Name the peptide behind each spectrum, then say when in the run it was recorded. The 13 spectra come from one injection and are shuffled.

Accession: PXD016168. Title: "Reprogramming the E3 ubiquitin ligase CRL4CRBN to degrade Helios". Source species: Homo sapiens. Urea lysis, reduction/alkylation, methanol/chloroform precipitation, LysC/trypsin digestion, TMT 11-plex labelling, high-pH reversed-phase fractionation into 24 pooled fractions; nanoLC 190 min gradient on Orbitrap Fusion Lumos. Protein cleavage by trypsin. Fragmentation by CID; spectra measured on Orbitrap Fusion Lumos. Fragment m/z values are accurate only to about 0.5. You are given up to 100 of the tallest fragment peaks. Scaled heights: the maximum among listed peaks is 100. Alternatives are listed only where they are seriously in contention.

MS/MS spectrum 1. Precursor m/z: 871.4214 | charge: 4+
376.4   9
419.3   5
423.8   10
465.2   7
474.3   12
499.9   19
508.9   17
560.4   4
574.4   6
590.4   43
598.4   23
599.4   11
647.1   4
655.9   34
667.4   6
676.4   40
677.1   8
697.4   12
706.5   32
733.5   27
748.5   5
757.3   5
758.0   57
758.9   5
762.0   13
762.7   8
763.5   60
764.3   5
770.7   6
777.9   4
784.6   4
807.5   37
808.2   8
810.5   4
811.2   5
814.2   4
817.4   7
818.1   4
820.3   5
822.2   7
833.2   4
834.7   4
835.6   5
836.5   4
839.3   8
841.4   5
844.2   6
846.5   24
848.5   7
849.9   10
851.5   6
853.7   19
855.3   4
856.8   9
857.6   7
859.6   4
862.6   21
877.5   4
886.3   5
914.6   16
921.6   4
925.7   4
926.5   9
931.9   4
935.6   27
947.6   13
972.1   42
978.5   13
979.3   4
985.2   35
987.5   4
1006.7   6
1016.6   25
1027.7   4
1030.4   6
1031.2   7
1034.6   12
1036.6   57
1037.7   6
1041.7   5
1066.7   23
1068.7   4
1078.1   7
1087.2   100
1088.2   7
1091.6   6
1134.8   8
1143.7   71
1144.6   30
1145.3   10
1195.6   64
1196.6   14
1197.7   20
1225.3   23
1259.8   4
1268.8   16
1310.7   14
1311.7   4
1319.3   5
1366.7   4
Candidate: [TMT6plex]-TDTGEITSYITEDDVVYRPGDC[Carbamidomethyl]VYIESR
Estimated confidence: confident, 99%
Marked peaks: 598.4 is y10++ | 667.4 is y5 | 676.4 is y11++ | 706.5 is b11++ | 733.5 is b5 | 748.5 is y6-H2O | 758.0 is y12++ | 807.5 is y13++ | 846.5 is b6 | 914.6 is y15++ | 926.5 is y7 | 935.6 is b15++ | 947.6 is b7 | 972.1 is y16++ | 985.2 is b16++ | 1016.6 is b8-H2O | 1034.6 is b8 | 1036.6 is y17++ | 1041.7 is y8 | 1066.7 is b17++ | 1087.2 is y18++ | 1134.8 is y19-H2O++ | 1143.7 is y19++ | 1195.6 is y10 | 1196.6 is y10 isotope | 1197.7 is b9 | 1225.3 is y20++ | 1268.8 is y21++ | 1310.7 is b10 | 1311.7 is b10 isotope | 1319.3 is y22++
tR = 157.8 min

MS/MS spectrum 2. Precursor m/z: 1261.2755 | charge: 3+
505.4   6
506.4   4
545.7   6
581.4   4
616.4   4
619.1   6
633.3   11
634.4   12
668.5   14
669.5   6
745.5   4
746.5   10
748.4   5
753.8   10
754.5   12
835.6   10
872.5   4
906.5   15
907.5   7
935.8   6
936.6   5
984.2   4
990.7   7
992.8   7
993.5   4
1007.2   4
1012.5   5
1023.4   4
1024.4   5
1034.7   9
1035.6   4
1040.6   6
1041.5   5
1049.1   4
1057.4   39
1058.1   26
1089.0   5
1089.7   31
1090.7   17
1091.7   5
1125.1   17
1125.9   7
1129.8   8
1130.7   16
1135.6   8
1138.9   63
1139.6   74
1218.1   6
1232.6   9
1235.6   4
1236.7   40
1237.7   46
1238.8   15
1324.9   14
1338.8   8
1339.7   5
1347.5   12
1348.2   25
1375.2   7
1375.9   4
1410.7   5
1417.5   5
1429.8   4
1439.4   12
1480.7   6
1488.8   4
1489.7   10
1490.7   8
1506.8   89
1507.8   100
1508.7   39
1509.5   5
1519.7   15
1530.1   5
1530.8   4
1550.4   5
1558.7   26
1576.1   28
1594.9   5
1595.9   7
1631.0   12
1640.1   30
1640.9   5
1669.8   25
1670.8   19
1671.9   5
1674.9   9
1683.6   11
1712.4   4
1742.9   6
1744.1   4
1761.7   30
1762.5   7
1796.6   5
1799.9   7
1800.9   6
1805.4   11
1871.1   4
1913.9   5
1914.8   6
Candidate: [TMT6plex]-HLTSPPGAVFPFNFQNEYPC[Carbamidomethyl]NTQC[Carbamidomethyl]IQSGVSR
Estimated confidence: confident, 99%
Marked peaks: 505.4 is y5 | 581.4 is b3 | 619.1 is b10++ | 633.3 is y6 | 668.5 is b4 | 669.5 is b4 isotope | 746.5 is y7 | 753.8 is y13++ | 835.6 is y14++ | 906.5 is y8 | 907.5 is y8 isotope | 935.8 is b15++ | 990.7 is b8 | 992.8 is b16++ | 1034.7 is y9 | 1035.6 is y9 isotope | 1057.4 is b17++ | 1089.7 is b9 | 1090.7 is b9 isotope | 1129.8 is b18-H2O++ | 1135.6 is y10 | 1138.9 is b18++ | 1232.6 is y11-NH3 | 1236.7 is b10 | 1347.5 is y22++ | 1488.8 is y13-H2O | 1489.7 is y13-NH3 | 1490.7 is y13-NH3 isotope | 1506.8 is y13 | 1507.8 is y13 isotope | 1594.9 is b13 | 1669.8 is y14 | 1670.8 is y14 isotope
tR = 177.8 min

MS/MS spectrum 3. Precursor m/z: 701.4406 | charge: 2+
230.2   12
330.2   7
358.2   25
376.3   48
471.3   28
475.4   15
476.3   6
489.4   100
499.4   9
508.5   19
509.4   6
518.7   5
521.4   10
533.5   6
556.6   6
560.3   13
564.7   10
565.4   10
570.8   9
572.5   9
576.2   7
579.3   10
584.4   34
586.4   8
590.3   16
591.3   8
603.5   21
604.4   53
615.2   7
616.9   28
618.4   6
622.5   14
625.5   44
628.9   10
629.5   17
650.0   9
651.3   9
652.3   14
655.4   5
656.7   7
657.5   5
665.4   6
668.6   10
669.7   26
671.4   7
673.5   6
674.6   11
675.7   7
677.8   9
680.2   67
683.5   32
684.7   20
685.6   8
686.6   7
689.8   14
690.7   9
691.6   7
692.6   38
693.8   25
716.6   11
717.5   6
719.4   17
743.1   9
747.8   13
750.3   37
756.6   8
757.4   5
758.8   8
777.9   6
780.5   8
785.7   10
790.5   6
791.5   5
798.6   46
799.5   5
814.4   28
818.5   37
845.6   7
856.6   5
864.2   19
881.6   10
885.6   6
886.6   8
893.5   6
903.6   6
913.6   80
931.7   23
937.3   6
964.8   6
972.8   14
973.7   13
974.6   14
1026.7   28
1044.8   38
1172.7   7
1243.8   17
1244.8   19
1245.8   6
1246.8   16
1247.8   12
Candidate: [TMT6plex]-QLIVDDLK[TMT6plex]
Estimated confidence: confident, 99%
Marked peaks: 330.2 is a1 | 358.2 is b1 | 376.3 is y1 | 471.3 is b2 | 489.4 is y2 | 556.6 is a3 | 584.4 is b3 | 586.4 is y3-H2O | 604.4 is y3 | 665.4 is b4-H2O | 683.5 is b4 | 692.6 is precursor-H2O++ | 719.4 is y4 | 780.5 is b5-H2O | 798.6 is b5 | 799.5 is b5 isotope | 818.5 is y5 | 885.6 is a6 | 913.6 is b6 | 931.7 is y6 | 1026.7 is b7 or y7-H2O | 1044.8 is y7
tR = 118.4 min

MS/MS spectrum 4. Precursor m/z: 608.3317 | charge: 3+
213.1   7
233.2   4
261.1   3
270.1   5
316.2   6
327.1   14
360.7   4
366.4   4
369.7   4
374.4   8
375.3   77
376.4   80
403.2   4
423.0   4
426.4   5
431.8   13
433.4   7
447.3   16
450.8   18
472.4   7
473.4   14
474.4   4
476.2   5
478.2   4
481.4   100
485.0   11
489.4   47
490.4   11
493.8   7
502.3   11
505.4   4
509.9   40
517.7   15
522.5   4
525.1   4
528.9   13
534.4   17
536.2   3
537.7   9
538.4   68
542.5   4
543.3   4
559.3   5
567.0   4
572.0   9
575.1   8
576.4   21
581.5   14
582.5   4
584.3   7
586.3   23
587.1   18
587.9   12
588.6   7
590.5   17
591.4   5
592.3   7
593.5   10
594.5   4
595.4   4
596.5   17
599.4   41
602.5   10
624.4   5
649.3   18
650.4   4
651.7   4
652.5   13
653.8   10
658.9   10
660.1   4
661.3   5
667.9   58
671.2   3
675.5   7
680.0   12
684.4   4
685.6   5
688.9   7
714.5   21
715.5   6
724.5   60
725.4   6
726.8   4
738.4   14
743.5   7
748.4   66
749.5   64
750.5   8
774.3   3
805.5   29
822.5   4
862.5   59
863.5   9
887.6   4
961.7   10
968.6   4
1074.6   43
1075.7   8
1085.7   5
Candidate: [TMT6plex]-SNSMVGGPDPYLK[TMT6plex]
Estimated confidence: confident, 99%
Marked peaks: 375.3 is y4++ | 376.4 is y1 | 431.8 is b7++ | 481.4 is y6++ | 489.4 is y2 | 509.9 is y7++ | 528.9 is b9-H2O++ | 537.7 is b9++ | 538.4 is y8++ | 586.3 is b10++ | 602.5 is precursor-H2O+++ | 649.3 is b4 | 650.4 is b4 isotope | 652.5 is y3 | 653.8 is y10++ | 658.9 is b11-H2O++ | 667.9 is b11++ | 724.5 is b12++ | 748.4 is b5 | 749.5 is y4 | 750.5 is y4 isotope | 805.5 is b6 | 862.5 is b7 | 863.5 is b7 isotope | 961.7 is y6 | 1074.6 is b9
tR = 94.7 min

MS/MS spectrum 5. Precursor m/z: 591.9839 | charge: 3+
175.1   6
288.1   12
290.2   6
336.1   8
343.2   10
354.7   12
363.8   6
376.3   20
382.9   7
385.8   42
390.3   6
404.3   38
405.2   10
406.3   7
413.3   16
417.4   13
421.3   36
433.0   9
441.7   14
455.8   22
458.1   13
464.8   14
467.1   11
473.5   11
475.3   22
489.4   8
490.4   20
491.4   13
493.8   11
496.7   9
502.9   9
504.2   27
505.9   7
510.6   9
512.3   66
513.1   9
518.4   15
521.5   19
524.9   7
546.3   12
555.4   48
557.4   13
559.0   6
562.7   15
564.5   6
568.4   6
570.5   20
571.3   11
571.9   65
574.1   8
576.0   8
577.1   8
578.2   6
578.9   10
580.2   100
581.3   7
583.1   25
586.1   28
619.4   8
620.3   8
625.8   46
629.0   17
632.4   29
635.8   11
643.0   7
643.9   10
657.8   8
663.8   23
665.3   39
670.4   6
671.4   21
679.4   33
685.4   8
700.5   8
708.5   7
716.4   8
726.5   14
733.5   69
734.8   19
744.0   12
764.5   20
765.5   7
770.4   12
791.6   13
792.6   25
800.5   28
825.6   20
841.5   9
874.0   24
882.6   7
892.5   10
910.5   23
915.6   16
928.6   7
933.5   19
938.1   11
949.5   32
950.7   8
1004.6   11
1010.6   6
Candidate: [TMT6plex]-IPQGTVGQVM[Oxidation]LDDR
Estimated confidence: confident, 99%
Marked peaks: 175.1 is y1 | 290.2 is y2 | 343.2 is b1 | 382.9 is y6++ | 441.7 is b7++ | 475.3 is y8++ | 505.9 is b8++ | 518.4 is y4 | 524.9 is y9++ | 555.4 is b9++ | 568.4 is b3 | 629.0 is b10++ | 665.3 is y5 | 685.4 is b11++ | 708.5 is b5-H2O | 716.4 is y13++ | 726.5 is b5 | 764.5 is y6 | 765.5 is y6 isotope | 800.5 is b13++ | 825.6 is b6 | 882.6 is b7 | 892.5 is y7 | 949.5 is y8 | 950.7 is y8 isotope | 1010.6 is b8
tR = 84.4 min

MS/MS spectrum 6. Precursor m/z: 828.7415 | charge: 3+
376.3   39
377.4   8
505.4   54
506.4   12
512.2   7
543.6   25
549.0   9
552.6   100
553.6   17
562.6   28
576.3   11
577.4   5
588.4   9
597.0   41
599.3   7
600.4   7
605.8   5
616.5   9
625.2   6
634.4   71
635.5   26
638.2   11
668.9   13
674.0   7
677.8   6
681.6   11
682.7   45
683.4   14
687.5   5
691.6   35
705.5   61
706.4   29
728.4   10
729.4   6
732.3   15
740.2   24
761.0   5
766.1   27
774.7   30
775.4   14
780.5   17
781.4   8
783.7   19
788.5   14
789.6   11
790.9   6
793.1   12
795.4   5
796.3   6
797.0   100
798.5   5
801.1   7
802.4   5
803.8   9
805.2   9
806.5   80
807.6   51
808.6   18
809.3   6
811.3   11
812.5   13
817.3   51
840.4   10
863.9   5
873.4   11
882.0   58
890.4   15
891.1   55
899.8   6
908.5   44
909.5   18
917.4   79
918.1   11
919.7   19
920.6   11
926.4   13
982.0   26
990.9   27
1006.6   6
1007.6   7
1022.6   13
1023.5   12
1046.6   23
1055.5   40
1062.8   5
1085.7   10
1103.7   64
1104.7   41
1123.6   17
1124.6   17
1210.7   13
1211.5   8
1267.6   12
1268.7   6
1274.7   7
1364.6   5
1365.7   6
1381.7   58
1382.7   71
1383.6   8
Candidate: [TMT6plex]-C[Carbamidomethyl]GEGFQNTSGNPSLTAEEK[TMT6plex]
Estimated confidence: confident, 99%
Marked peaks: 376.3 is y1 | 377.4 is y1 isotope | 505.4 is y2 | 506.4 is y2 isotope | 552.6 is y8++ | 576.3 is b3 | 577.4 is b3 isotope | 597.0 is b9-H2O++ | 605.8 is b9++ | 616.5 is y3-H2O | 634.4 is y3 | 635.5 is y3 isotope | 638.2 is y10++ | 681.6 is y11++ | 687.5 is y4-H2O | 691.6 is b11++ | 705.5 is y4 | 706.4 is y4 isotope | 732.3 is y12++ | 740.2 is b12++ | 783.7 is b13++ | 788.5 is y5-H2O | 806.5 is y5 | 807.6 is y5 isotope | 890.4 is b15++ or b6-H2O | 908.5 is b6 | 909.5 is b6 isotope | 919.7 is y6 | 920.6 is y6 isotope | 926.4 is b16++ or y15++ | 1006.6 is y7 | 1022.6 is b7 | 1055.5 is b18++ | 1103.7 is y8 | 1104.7 is y8 isotope | 1123.6 is b8 | 1210.7 is b9 | 1211.5 is b9 isotope | 1267.6 is b10 | 1268.7 is b10 isotope | 1274.7 is y10 | 1364.6 is b11-NH3 | 1381.7 is b11
tR = 63.5 min

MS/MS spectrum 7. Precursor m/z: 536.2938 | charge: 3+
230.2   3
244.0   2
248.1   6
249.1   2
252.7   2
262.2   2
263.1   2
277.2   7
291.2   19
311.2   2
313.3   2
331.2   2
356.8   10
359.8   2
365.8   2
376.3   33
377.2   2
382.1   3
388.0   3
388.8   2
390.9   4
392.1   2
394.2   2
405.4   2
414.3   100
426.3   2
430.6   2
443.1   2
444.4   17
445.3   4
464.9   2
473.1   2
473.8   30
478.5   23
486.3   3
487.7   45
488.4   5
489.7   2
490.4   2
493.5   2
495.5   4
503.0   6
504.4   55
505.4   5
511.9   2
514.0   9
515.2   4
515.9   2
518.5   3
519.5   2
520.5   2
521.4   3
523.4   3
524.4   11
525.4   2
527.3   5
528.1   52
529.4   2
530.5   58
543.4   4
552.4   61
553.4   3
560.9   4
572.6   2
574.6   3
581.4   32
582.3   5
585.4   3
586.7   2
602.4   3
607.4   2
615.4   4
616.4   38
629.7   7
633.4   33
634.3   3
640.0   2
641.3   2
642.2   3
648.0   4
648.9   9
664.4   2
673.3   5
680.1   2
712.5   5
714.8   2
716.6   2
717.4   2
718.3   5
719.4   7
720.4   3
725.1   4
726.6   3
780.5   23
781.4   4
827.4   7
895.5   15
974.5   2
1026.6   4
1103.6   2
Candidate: [TMT6plex]-TLHMDFEQK[TMT6plex]
Estimated confidence: confident, 99%
Marked peaks: 291.2 is b3++ | 331.2 is b1 | 356.8 is b4++ | 376.3 is y1 | 377.2 is y1 isotope | 390.9 is y4++ | 414.3 is b5++ | 444.4 is b2 | 445.3 is b2 isotope | 487.7 is b6++ | 504.4 is y2 | 505.4 is y2 isotope | 514.0 is y6++ | 530.5 is precursor-H2O+++ | 552.4 is b7++ | 581.4 is b3 | 616.4 is b8++ | 633.4 is y3 | 634.3 is y3 isotope | 712.5 is b4 | 780.5 is y4 | 781.4 is y4 isotope | 827.4 is b5 | 895.5 is y5 | 974.5 is b6 | 1026.6 is y6 | 1103.6 is b7
tR = 74.7 min

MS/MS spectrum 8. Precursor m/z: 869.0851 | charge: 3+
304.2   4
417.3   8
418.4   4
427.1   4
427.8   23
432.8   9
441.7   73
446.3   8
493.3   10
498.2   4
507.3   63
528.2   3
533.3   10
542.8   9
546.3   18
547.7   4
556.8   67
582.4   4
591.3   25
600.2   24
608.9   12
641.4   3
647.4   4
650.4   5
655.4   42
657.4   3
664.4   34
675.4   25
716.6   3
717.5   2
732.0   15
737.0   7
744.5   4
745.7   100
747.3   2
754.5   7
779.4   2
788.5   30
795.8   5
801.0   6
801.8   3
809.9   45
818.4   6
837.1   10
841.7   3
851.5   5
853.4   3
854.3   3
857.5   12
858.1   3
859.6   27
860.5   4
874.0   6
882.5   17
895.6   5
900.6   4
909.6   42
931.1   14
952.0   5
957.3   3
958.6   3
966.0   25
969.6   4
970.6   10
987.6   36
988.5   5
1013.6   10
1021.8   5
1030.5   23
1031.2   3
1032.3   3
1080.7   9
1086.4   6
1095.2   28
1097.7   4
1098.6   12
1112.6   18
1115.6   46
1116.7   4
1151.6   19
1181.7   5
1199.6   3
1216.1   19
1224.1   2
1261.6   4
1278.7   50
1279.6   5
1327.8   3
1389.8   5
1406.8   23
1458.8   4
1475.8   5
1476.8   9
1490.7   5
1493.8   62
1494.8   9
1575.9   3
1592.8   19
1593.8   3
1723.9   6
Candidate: [TMT6plex]-SESPDHMVSQYQQALEEIER
Estimated confidence: confident, 99%
Marked peaks: 304.2 is y2 | 417.3 is y3 | 441.7 is b6++ | 446.3 is b2 | 507.3 is b7++ | 533.3 is b3 | 546.3 is y4 | 556.8 is b8++ | 600.2 is b9++ | 655.4 is b10-H2O++ | 657.4 is y5-H2O | 664.4 is b10++ | 675.4 is y5 | 745.7 is b11++ | 788.5 is y6 | 801.0 is b12-H2O++ | 809.9 is b12++ | 859.6 is y7 | 860.5 is y7 isotope | 874.0 is b13++ | 882.5 is b6 | 909.6 is b14++ | 931.1 is y15++ | 966.0 is b15++ | 969.6 is y8-H2O | 970.6 is y8-NH3 | 987.6 is y8 | 1013.6 is b7 | 1030.5 is b16++ | 1080.7 is y18++ | 1095.2 is b17++ | 1097.7 is y9-H2O | 1098.6 is y9-NH3 | 1112.6 is b8 | 1115.6 is y9 | 1116.7 is y9 isotope | 1151.6 is b18++ | 1181.7 is b9-H2O | 1199.6 is b9 | 1216.1 is b19++ | 1278.7 is y10 | 1279.6 is y10 isotope | 1327.8 is b10 | 1389.8 is y11-NH3 | 1406.8 is y11 | 1475.8 is y12-H2O | 1476.8 is y12-NH3 | 1490.7 is b11 | 1493.8 is y12 | 1494.8 is y12 isotope | 1575.9 is y13-NH3 | 1592.8 is y13 | 1593.8 is y13 isotope | 1723.9 is y14
tR = 148.5 min

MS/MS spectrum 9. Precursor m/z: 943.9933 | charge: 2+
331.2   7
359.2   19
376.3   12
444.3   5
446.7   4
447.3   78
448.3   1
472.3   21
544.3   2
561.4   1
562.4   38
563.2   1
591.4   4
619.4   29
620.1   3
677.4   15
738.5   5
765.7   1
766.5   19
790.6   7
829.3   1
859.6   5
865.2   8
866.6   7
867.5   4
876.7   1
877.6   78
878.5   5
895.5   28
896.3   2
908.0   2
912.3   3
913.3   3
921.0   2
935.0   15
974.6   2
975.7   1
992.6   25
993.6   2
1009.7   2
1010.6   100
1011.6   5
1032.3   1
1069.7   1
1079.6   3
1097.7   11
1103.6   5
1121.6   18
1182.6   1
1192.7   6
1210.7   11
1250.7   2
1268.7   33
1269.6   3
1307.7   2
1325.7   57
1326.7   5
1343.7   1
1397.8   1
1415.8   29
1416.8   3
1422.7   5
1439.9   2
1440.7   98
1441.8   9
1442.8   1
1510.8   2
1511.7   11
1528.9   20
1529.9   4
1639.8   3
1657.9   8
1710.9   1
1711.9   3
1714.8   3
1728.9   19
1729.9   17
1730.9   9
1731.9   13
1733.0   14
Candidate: [TMT6plex]-ELFFEDSIDDAK[TMT6plex]
Estimated confidence: confident, 99%
Marked peaks: 331.2 is a1 | 359.2 is b1 | 376.3 is y1 | 444.3 is a2 | 447.3 is y2 | 448.3 is y2 isotope | 472.3 is b2 | 562.4 is y3 | 563.2 is y3 isotope | 591.4 is a3 | 619.4 is b3 | 677.4 is y4 | 738.5 is a4 | 766.5 is b4 | 790.6 is y5 | 859.6 is y6-H2O | 877.6 is y6 | 895.5 is b5 | 896.3 is b5 isotope | 935.0 is precursor-H2O++ | 974.6 is y7-H2O | 975.7 is y7-H2O isotope | 992.6 is y7 | 993.6 is y7 isotope | 1010.6 is b6 | 1011.6 is b6 isotope | 1079.6 is b7-H2O | 1097.7 is b7 | 1103.6 is y8-H2O | 1121.6 is y8 | 1192.7 is b8-H2O | 1210.7 is b8 | 1250.7 is y9-H2O | 1268.7 is y9 | 1269.6 is y9 isotope | 1307.7 is b9-H2O | 1325.7 is b9 | 1326.7 is b9 isotope | 1397.8 is y10-H2O | 1415.8 is y10 | 1416.8 is y10 isotope | 1422.7 is b10-H2O | 1440.7 is b10 | 1441.8 is b10 isotope | 1510.8 is y11-H2O | 1511.7 is b11 | 1528.9 is y11 | 1529.9 is y11 isotope
tR = 160.9 min

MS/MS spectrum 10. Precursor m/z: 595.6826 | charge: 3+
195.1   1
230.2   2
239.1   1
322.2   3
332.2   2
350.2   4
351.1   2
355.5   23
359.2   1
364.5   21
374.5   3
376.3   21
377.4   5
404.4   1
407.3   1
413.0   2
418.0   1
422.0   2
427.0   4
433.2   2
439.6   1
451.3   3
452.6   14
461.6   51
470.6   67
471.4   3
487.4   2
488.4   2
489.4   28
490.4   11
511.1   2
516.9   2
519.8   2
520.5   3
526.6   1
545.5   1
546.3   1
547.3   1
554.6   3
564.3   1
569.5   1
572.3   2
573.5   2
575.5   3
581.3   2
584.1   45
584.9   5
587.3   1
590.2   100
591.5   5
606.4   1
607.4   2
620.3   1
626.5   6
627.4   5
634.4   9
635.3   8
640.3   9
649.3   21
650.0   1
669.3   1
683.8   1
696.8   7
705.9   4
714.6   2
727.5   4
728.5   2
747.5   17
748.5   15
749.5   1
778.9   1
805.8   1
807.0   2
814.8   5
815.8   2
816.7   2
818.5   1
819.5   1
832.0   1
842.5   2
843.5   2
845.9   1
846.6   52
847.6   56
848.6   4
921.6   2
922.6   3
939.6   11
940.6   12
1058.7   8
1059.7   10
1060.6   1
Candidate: [TMT6plex]-EQFLVPDHTIK[TMT6plex]
Estimated confidence: confident, 99%
Marked peaks: 364.5 is y4++ | 376.3 is y1 | 377.4 is y1 isotope | 470.6 is y6++ | 487.4 is b2 | 489.4 is y2 | 490.4 is y2 isotope | 519.8 is y7++ | 634.4 is b3 | 727.5 is y4 | 728.5 is y4 isotope | 747.5 is b4 | 846.6 is b5 | 921.6 is y6-H2O | 922.6 is y6-NH3 | 939.6 is y6 | 1058.7 is b7
tR = 96.2 min

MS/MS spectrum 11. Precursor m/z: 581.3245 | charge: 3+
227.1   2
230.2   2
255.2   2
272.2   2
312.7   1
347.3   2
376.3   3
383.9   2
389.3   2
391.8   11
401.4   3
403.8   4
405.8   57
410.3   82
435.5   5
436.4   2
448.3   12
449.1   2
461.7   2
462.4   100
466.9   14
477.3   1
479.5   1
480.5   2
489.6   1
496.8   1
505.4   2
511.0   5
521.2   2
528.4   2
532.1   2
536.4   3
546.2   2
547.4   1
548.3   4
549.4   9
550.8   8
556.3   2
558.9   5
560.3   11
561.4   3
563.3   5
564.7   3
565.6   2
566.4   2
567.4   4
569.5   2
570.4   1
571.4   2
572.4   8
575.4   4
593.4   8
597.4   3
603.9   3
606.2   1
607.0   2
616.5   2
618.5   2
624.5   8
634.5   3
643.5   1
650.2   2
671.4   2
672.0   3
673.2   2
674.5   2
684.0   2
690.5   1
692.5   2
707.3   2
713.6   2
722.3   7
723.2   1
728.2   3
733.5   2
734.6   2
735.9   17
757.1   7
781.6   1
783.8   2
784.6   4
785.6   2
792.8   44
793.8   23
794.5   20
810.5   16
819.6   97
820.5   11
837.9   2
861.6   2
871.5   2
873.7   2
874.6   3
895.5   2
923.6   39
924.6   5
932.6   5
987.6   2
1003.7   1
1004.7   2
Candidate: [TMT6plex]-HGSLWLPEGFTLR
Estimated confidence: confident, 99%
Marked peaks: 405.8 is b5++ | 410.3 is y7++ | 462.4 is b6++ | 466.9 is y8++ | 511.0 is b7++ | 536.4 is y4 | 560.3 is y9++ | 593.4 is y5 | 603.9 is b9++ | 616.5 is y10++ | 624.5 is b4 | 784.6 is b12++ | 810.5 is b5 | 819.6 is y7 | 820.5 is y7 isotope | 923.6 is b6 | 924.6 is b6 isotope | 932.6 is y8
tR = 160.4 min

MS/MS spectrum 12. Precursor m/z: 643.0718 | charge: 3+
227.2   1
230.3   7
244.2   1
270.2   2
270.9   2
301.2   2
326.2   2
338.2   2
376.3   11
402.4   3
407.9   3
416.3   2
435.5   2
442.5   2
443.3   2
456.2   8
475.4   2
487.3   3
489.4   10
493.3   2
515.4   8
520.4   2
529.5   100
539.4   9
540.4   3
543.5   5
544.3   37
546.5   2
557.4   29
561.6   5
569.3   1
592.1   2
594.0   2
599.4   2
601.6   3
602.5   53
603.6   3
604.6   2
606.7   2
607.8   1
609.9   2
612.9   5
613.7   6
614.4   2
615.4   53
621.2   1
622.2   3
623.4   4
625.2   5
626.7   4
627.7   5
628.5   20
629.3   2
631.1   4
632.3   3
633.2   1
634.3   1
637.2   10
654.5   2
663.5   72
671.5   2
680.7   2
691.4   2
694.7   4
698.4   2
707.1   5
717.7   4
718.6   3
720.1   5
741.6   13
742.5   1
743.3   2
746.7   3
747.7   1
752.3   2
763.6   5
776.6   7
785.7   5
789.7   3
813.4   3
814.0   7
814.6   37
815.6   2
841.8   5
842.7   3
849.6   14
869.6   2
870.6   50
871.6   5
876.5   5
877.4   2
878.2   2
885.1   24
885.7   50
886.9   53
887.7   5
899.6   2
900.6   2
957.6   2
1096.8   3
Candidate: [TMT6plex]-ATLLLESRPDLLK[TMT6plex]
Estimated confidence: confident, 99%
Marked peaks: 301.2 is b1 | 376.3 is y1 | 402.4 is b2 | 489.4 is y2 | 515.4 is b3 | 529.5 is y7++ | 557.4 is b8++ | 594.0 is y8++ | 602.5 is y3 | 603.6 is y3 isotope | 628.5 is b4 | 629.3 is b4 isotope | 637.2 is precursor-H2O+++ | 663.5 is b10++ | 707.1 is y10++ | 720.1 is b11++ | 741.6 is b5 | 742.5 is b5 isotope | 763.6 is y11++ | 776.6 is b12++ | 814.6 is y5 | 815.6 is y5 isotope | 870.6 is b6 | 871.6 is b6 isotope | 957.6 is b7
tR = 156.1 min

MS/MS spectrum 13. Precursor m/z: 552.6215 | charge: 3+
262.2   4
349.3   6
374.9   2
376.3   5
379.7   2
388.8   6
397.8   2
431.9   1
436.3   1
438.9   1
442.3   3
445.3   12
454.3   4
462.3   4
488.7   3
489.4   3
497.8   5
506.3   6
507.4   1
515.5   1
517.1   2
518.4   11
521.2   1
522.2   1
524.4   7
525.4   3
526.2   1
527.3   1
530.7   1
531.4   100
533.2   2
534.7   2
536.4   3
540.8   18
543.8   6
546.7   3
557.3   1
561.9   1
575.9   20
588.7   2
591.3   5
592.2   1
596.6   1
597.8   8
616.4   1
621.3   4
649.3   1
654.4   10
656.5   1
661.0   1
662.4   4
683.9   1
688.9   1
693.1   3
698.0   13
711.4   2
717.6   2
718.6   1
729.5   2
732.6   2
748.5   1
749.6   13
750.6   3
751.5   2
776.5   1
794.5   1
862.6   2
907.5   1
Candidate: [TMT6plex]-ASGM[Oxidation]TTLSAELSSR
Estimated confidence: confident, 99%
Marked peaks: 262.2 is y2 | 349.3 is y3 | 454.3 is b7++ | 462.3 is y4 | 497.8 is b8++ | 591.3 is y5 | 592.2 is y5 isotope | 654.4 is b11++ | 662.4 is y6 | 698.0 is b12++ | 749.6 is y7 | 750.6 is y7 isotope | 862.6 is y8
tR = 50.4 min